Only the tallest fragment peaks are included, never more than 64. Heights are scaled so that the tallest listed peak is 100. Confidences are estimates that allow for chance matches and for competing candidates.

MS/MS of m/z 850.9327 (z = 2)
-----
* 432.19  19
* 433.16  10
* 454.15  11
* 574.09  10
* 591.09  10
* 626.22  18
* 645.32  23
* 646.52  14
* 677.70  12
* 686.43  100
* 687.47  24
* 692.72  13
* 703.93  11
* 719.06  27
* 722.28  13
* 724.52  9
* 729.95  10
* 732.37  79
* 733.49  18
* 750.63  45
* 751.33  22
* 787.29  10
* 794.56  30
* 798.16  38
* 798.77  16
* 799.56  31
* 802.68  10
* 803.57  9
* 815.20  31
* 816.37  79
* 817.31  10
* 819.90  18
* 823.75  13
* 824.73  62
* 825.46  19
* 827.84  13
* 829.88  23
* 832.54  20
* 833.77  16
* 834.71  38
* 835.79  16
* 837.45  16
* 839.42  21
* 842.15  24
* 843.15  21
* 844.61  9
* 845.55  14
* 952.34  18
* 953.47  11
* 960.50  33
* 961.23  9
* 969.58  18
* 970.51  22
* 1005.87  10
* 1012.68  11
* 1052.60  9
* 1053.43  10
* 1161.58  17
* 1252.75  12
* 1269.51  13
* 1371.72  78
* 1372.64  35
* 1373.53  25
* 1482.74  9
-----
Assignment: NSGAPNSLDISGGVGSLR, probability 90%
Formula: C69H117N23O27
Calculated mass: 1699.8489 Da
Matched intensity: 39%
Cleavages seen: 7 of 17
Neutral mass: 1699.851 Da
Order not fixed by the main ion series: N1-S2, G3-A4, P5-L8, G12-V14, G15-R18
Matched peaks:
ion	m/z
y4	432.19
y7	645.32
y14(2+)	686.43
y8	732.37
y8 M+1	733.49
y16(2+)	750.63
b9-NH3	839.42
prec-H2O(2+)	842.15
y9	845.55
b10-NH3	952.34
b10-NH3 M+1	953.47
y10	960.50
b10	969.58
b14	1269.51
y14	1371.72
y14 M+1	1372.64
y16-NH3	1482.74

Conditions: Sample: Eubacterium limosum. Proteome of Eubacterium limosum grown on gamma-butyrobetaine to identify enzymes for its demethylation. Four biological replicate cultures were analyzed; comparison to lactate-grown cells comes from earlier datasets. Cells lysed (RIPA, urea/thiourea), TCA precipitated, reduced, alkylated, trypsin digested; online 2D LC (high-pH C18 in 8 fractions, then low-pH C18) on Orbitrap Fusion, data-dependent MS/MS. Recorded for this sample: strain: ATCC 8486; genome: CP019962.1; material: cells; treatment: gamma-butyrobetaine as growth substrate; dose: 50 mM; medium: defined anaerobic low salt medium. Proteins were cut into peptides with trypsin. Measured on Orbitrap Fusion. Expect fragment mass errors of up to 0.5 m/z.